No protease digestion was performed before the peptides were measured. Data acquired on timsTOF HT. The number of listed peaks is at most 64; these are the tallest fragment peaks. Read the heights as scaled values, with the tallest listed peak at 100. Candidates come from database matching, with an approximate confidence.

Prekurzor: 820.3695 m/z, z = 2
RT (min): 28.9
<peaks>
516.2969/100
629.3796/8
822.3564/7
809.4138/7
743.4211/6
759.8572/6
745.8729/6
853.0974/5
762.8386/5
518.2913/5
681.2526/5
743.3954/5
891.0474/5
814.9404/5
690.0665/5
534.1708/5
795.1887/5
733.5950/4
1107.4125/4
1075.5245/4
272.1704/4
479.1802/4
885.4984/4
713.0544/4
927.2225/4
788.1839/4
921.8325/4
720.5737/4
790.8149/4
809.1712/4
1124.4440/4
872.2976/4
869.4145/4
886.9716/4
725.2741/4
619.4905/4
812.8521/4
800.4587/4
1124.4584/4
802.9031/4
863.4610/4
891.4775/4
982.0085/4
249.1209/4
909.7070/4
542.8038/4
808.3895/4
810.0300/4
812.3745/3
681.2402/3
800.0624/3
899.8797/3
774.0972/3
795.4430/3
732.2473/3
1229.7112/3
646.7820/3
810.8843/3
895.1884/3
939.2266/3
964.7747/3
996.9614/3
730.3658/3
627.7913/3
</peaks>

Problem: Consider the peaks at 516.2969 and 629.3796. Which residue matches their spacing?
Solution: Measured gap 113.0827 versus residue mass 113.0841: a match to leucine or isoleucine (L/I).

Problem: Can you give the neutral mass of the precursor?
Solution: It is 1638.724 Da, since (m/z − 1.00728) × 2 gives that value.

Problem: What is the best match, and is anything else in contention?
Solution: FTDDSDSENLPFRP (99%)

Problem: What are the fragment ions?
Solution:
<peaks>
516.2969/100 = y4
629.3796/8 = y5
822.3564/7 = ?
809.4138/7 = ?
743.4211/6 = y6
759.8572/6 = ?
745.8729/6 = ?
853.0974/5 = ?
762.8386/5 = b13++
518.2913/5 = ?
681.2526/5 = ?
743.3954/5 = ?
891.0474/5 = ?
814.9404/5 = ?
690.0665/5 = ?
534.1708/5 = ?
795.1887/5 = ?
733.5950/4 = ?
1107.4125/4 = b10-NH3
1075.5245/4 = ?
272.1704/4 = y2
479.1802/4 = b4
885.4984/4 = ?
713.0544/4 = ?
927.2225/4 = ?
788.1839/4 = ?
921.8325/4 = ?
720.5737/4 = ?
790.8149/4 = ?
809.1712/4 = ?
1124.4440/4 = b10
872.2976/4 = ?
869.4145/4 = ?
886.9716/4 = ?
725.2741/4 = ?
619.4905/4 = ?
812.8521/4 = ?
800.4587/4 = ?
1124.4584/4 = ?
802.9031/4 = ?
863.4610/4 = ?
891.4775/4 = ?
982.0085/4 = ?
249.1209/4 = ?
909.7070/4 = ?
542.8038/4 = ?
808.3895/4 = ?
810.0300/4 = ?
812.3745/3 = ?
681.2402/3 = b6
800.0624/3 = ?
899.8797/3 = ?
774.0972/3 = ?
795.4430/3 = ?
732.2473/3 = ?
1229.7112/3 = ?
646.7820/3 = ?
810.8843/3 = ?
895.1884/3 = ?
939.2266/3 = ?
964.7747/3 = ?
996.9614/3 = ?
730.3658/3 = ?
627.7913/3 = ?
</peaks>

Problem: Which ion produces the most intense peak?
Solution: The identity of the m/z 516.2969 peak is y4: the last 4 residues (PFRP), charge 1+.

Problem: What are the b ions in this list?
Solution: b4, b6, b10 and b13.